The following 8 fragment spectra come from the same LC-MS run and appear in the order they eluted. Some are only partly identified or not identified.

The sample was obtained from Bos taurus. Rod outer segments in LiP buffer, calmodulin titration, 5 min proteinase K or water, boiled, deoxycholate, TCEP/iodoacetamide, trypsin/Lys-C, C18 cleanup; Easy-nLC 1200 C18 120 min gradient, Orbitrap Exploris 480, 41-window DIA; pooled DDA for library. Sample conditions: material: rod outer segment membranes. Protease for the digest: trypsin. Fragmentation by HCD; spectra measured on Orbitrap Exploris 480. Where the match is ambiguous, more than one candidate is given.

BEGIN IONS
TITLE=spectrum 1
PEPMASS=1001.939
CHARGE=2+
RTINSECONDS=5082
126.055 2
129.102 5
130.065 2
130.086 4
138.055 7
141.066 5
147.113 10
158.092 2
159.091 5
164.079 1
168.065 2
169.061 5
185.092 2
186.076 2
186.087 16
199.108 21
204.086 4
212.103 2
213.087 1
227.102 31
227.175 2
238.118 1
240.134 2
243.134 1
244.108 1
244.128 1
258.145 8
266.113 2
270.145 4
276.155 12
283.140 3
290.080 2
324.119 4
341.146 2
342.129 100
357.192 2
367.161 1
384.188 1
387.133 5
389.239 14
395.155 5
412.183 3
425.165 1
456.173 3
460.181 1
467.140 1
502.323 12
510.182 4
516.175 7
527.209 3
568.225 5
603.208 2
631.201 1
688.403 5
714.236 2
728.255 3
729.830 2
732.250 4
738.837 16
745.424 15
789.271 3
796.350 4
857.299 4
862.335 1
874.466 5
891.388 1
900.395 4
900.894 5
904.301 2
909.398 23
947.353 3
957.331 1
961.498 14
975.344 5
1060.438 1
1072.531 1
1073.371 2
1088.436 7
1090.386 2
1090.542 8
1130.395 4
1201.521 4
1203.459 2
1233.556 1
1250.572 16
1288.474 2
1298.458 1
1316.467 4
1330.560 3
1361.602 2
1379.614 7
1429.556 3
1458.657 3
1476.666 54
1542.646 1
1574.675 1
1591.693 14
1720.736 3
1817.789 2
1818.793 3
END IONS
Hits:
#1 ANPEDPEC[Carbamidomethyl]ESEGWLLEK (secure, 99%)
Matched intensity: 84% | Protein match: Peripherin-2 (PRPH2, P17810) | Organism: Bos taurus | Order not shown by the fragments: A1-N2
Interpreted peaks: internal PED at 342.129, y12 at 1476.666, internal PE at 227.102, y15 2+ at 909.398, internal PE-CO at 199.108, y12 2+ at 738.837, y10 at 1250.572, b2 at 186.087, y6 at 745.424, y13 at 1591.693, y8 at 961.498, y3 at 389.239, y2 at 276.155, y4 at 502.323, y1 at 147.113, y2-H2O at 258.145, y9 at 1090.542, y11 at 1379.614, internal PEC[Carbamidomethyl]E at 516.175, y7 at 874.466, imm(W) at 159.091, b2-NH3 at 169.061, y5 at 688.403, b4-NH3 at 395.155, internal PEC[Carbamidomethyl] at 387.133, y1-H2O at 129.102, y15-H2O 2+ M+1 at 900.894, internal PEDPE at 568.225, b5-NH3 at 510.182, y1-NH3 at 130.086, internal PED-H2O at 324.119, y13 2+ at 796.350, internal PEC[Carbamidomethyl]ESE at 732.250, y15-H2O 2+ at 900.395, b3 at 283.140, internal PEDPEC[Carbamidomethyl] at 728.255, y15 M+1 at 1818.793, y12-H2O at 1458.657, y14 at 1720.736, internal NPED at 456.173, b4 at 412.183, b5 at 527.209, y15 at 1817.789, y12-H2O 2+ at 729.830, internal PEC[Carbamidomethyl]ES at 603.208, internal GWL at 357.192, internal NP at 212.103, b3-NH3 at 266.113, y11-H2O at 1361.602, internal EC[Carbamidomethyl] at 290.080, internal NPE at 341.146, internal DP-CO at 185.092, a2 at 158.092, internal LL at 227.175, internal DP at 213.087, internal LE at 243.134, a4 at 384.188, y10-NH3 at 1233.556, internal GW at 244.108, internal SEGW at 460.181, y9-H2O at 1072.531, b12-NH3 at 1298.458, y13-NH3 at 1574.675

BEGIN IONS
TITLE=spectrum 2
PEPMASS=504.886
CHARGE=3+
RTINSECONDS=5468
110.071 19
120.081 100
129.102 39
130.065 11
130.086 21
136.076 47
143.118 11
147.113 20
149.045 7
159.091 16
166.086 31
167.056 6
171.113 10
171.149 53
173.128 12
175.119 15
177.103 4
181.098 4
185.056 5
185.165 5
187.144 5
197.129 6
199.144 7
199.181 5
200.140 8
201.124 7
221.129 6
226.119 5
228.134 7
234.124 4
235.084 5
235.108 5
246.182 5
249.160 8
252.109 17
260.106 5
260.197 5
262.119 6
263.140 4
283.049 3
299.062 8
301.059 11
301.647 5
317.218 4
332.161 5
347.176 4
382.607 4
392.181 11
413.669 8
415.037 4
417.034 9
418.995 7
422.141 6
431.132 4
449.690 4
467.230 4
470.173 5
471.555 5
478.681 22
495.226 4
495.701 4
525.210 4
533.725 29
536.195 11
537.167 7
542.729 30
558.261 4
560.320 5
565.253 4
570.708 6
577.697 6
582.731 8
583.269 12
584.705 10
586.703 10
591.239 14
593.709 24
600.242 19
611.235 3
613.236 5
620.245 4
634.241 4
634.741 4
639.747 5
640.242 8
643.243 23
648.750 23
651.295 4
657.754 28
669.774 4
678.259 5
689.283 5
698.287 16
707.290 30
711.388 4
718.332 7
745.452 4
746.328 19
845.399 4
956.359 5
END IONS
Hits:
#1 VVDDWANDGWGLK plus a calcium ion in place of two protons (+37.947 Da), site not determined (probable, 90%)
Protein match: Calnexin (CANX, A7Z066) | Organism: Bos taurus
Interpreted peaks: a2 at 171.149, y1-H2O at 129.102, y9 2+ at 542.729, y12 2+ at 707.290, y9-H2O 2+ at 533.725, y11 2+ at 657.754, y11-H2O 2+ at 648.750, y1-NH3 at 130.086, y1 at 147.113, y10 2+ at 600.242, imm(W) at 159.091, y12-H2O 2+ at 698.287, y10-H2O 2+ at 591.239, b2 at 199.144, y5 at 560.320, y2 at 260.197, y3 at 317.218, y8 2+ at 449.690

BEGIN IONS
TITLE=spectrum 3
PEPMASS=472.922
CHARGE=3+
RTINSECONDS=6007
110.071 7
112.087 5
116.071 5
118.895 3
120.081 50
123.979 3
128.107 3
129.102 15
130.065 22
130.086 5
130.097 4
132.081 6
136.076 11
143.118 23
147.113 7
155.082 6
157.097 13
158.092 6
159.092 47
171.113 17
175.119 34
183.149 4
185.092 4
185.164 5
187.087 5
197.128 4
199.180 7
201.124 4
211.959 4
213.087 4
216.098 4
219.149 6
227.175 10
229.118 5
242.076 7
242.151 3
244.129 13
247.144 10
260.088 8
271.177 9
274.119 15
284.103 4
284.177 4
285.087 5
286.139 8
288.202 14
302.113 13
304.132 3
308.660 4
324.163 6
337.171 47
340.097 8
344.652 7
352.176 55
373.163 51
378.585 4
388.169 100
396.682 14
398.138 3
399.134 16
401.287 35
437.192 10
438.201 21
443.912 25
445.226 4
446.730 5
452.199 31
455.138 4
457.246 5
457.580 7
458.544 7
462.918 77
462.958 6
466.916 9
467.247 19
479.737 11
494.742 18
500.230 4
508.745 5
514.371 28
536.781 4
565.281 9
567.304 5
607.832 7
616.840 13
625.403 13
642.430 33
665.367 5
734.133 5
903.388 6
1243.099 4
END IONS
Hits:
#1 SPVALGPDQILLR with a calcium ion in place of two protons (+37.947 Da); the site is not settled (probable, 90%)
Protein match: Phospholipid-transporting ATPase IB (ATP8A2, C7EXK4) | Organism: Bos taurus
Interpreted peaks: y3 at 401.287, y1 at 175.119, y5 at 642.430, y4 at 514.371, y12 3+ at 443.912, prec-NH3 3+ at 467.247, y2 at 288.202, y5-NH3 at 625.403, y11 2+ at 616.840, a2 at 157.097, y2-NH3 at 271.177, prec-H2O 3+ at 466.916, y11-H2O 2+ at 607.832, b9 at 903.388, y1-NH3 at 158.092, imm(R-NH3) at 112.087, y12 2+ at 665.367, y10 2+ at 567.304, y7 2+ at 446.730, b2 at 185.092, internal ALG at 242.151

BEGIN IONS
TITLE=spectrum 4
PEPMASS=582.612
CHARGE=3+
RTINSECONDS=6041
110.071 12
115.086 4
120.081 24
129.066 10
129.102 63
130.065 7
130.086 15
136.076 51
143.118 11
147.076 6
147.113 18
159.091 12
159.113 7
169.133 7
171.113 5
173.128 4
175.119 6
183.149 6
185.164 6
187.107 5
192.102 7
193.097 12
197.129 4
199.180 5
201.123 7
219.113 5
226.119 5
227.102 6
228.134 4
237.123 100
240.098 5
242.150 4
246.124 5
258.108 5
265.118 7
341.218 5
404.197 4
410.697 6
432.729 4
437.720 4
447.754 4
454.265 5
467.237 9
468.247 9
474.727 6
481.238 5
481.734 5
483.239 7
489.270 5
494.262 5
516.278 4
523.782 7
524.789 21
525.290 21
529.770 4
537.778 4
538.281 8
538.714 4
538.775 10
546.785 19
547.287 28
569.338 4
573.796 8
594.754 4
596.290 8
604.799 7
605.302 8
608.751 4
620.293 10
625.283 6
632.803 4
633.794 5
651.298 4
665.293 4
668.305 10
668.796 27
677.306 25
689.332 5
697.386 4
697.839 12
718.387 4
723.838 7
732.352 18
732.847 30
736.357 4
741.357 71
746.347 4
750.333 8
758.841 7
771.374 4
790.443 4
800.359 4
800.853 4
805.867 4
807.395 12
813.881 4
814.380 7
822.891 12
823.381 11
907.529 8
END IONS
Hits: none found

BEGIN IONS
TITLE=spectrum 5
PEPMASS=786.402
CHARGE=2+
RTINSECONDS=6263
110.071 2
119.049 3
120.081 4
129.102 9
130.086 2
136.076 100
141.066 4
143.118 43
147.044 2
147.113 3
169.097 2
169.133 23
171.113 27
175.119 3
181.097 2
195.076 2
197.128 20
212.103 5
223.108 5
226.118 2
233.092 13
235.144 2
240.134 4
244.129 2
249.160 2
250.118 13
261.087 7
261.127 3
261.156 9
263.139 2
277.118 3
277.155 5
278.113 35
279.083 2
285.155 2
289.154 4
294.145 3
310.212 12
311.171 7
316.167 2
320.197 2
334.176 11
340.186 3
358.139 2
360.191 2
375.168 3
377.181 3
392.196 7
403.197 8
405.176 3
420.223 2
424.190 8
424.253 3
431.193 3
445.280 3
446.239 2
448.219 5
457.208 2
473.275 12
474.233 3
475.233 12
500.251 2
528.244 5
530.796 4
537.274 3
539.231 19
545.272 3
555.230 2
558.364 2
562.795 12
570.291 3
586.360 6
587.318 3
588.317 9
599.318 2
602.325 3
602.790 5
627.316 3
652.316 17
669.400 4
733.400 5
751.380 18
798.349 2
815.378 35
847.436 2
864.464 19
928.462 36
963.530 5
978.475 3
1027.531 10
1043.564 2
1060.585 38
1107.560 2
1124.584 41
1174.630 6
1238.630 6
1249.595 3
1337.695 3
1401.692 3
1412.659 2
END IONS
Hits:
#1 AVYNPVIYIM[Oxidation]MNK (secure, 99%)
Matched intensity: 85% | Protein match: Rhodopsin (RHO, P02699) | Organism: Bos taurus | Order not shown by the fragments: A1-V2
Interpreted peaks: imm(Y) at 136.076, a2 at 143.118, y9 at 1124.584, y9-CH4SO at 1060.585, y7 at 928.462, internal YN at 278.113, y6 at 815.378, b2 at 171.113, internal PV-CO at 169.133, internal PV at 197.128, y4 at 539.231, y7-CH4SO at 864.464, y6-CH4SO at 751.380, y5 at 652.316, internal YN-CO at 250.118, internal PVI at 310.212, internal PVIY at 473.275, y9 2+ at 562.795, y4-CH4SO at 475.233, b3 at 334.176, y8 at 1027.531, y5-CH4SO at 588.317, y1-H2O at 129.102, y2 at 261.156, internal YIM[Oxidation] at 424.190, y3 at 392.196, internal NPV at 311.171, y10 at 1238.630, internal PVIYI at 586.360, y10-CH4SO at 1174.630, b4 at 448.219, y8-CH4SO at 963.530, internal NP at 212.103, internal IY at 277.155, internal PVIYIM[Oxidation] at 733.400, b5-NH3 at 528.244, y9-CH4SO 2+ at 530.796, y1 at 147.113, internal VYNP at 474.233, internal NPVI at 424.253, y3-NH3 at 375.168, internal IYIM[Oxidation] at 537.274, y11-CH4SO at 1337.695, y11 at 1401.692, b4-NH3 at 431.193, internal VYN at 377.181, b5 at 545.272, internal IM[Oxidation] at 261.127, b6-NH3 at 627.316, internal IY-CO at 249.160, internal VY-CO at 235.144, y9-NH3 at 1107.560, y1-NH3 at 130.086, b3-H2O at 316.167, a4 at 420.223, internal YIM[Oxidation]M at 555.230, internal VY at 263.139, internal M[Oxidation]M at 279.083, y6-NH3 at 798.349, y2-NH3 at 244.129

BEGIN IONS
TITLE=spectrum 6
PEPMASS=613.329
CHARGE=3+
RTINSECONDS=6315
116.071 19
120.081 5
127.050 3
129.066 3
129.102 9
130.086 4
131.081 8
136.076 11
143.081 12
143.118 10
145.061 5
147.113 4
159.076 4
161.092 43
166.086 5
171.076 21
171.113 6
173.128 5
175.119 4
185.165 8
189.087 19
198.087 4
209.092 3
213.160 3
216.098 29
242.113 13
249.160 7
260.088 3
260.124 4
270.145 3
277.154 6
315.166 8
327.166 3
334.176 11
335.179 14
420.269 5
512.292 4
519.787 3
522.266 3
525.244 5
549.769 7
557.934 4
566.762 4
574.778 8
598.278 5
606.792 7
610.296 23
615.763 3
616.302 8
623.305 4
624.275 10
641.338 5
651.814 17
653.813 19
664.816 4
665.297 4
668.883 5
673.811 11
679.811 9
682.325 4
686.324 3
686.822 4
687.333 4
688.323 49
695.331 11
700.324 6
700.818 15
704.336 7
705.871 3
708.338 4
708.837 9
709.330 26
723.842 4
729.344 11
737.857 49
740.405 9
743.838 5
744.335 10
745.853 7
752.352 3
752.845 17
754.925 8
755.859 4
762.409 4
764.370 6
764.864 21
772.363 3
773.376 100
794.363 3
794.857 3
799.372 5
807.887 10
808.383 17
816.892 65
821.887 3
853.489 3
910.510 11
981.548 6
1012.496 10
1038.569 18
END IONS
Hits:
#1 TNVLGDSLGAGIVEHLSR (probable, 90%)
Matched intensity: 11% | Protein match: Excitatory amino acid transporter 1 (SLC1A3, P46411) | Organism: Bos taurus | Order not shown by the fragments: T1-N2, G5-S7, H15-S17
Interpreted peaks: b2 at 216.098, y10 at 1038.569, y8 at 910.510, y6 at 740.405, b3 at 315.166, y9 at 981.548, y5 at 641.338, b2-H2O at 198.087, y1 at 175.119, y4 at 512.292, b7 at 687.333, y15 2+ at 762.409, y14 2+ at 705.871, y10 2+ at 519.787, y7 at 853.489

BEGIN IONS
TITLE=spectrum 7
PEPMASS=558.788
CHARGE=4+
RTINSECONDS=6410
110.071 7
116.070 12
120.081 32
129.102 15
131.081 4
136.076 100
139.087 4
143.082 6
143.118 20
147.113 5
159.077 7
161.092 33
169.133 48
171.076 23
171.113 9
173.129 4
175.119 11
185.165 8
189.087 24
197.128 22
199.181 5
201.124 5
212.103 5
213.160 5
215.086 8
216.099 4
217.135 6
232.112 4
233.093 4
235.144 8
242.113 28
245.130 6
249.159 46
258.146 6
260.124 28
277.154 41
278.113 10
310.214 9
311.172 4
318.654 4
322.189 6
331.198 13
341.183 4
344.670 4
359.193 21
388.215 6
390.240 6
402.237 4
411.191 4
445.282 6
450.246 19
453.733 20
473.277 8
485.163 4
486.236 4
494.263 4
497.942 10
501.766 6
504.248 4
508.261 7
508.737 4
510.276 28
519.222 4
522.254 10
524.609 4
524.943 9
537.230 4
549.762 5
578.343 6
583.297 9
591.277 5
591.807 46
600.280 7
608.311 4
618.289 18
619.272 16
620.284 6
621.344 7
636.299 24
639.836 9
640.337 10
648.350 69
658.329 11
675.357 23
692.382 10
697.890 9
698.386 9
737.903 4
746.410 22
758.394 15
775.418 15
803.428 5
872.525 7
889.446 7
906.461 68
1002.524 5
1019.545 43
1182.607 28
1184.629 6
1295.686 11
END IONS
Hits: no peptide assigned

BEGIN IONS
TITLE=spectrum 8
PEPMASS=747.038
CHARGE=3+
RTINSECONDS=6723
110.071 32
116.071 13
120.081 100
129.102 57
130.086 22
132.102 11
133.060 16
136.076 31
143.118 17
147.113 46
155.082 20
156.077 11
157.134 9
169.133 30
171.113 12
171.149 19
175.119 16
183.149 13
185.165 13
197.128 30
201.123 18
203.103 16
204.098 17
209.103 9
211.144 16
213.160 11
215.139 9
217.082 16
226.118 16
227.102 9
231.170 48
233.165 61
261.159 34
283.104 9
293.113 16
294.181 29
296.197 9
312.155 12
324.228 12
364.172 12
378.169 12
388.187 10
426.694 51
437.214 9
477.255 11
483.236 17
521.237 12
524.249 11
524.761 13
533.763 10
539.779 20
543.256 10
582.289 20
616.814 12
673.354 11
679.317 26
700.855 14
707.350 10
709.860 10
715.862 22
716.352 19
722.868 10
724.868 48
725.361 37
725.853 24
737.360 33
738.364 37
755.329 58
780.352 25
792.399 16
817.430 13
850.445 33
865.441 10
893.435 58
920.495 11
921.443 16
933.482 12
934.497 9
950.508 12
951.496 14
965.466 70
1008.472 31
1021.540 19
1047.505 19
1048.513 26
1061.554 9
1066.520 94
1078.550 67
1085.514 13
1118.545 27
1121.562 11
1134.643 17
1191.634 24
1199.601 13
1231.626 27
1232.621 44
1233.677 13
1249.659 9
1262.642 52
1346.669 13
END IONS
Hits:
#1 AVEHLDDLPGALSELSDLHAH (secure, 99%)
Matched intensity: 17% | Order not shown by the fragments: A1-V2, E3-H4, L5-D7, P9-G10, S16-D17, H19-A20
Interpreted peaks: b8 at 893.435, imm(H) at 110.071, y9 at 1008.472, b12 at 1231.626, b11 at 1118.545, y6 at 679.317, b7 at 780.352, b10 at 1047.505, a2 at 143.118, y8 at 921.443, y7 at 792.399, y13 at 1346.669, y3 at 364.172, b2 at 171.113, y10 at 1121.562, y4 at 477.255, y1 at 156.077, a8 at 865.441, y2-H2O at 209.103, b4 at 437.214